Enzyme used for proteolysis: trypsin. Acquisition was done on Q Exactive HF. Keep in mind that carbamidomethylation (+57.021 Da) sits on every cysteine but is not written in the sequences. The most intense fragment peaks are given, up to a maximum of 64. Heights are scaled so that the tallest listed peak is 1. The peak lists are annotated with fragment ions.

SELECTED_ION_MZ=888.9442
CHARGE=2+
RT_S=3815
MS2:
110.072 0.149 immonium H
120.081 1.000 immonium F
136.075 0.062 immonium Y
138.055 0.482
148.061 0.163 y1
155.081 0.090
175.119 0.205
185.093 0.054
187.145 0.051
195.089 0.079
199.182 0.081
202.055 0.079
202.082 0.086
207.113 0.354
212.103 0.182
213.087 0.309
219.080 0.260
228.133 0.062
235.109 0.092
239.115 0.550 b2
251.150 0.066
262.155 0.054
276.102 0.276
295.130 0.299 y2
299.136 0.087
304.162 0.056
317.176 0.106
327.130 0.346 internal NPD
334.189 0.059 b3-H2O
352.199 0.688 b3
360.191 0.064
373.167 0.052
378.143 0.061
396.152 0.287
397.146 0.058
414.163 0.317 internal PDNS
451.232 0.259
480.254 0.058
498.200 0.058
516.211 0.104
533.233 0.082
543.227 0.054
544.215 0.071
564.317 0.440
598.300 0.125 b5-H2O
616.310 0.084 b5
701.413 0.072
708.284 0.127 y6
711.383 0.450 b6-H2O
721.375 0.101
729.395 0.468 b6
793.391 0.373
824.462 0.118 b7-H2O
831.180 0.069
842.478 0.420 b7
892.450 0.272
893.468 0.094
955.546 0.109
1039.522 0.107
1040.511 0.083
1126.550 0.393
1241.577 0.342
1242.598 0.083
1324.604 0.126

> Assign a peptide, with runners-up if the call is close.
1. THLYTLILNPDNSFE (99%)

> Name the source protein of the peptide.
Calnexin (Canx, P35564), residues 236 to 250.

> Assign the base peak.
m/z 120.081 is due to immonium F, that is, the immonium ion of phenylalanine.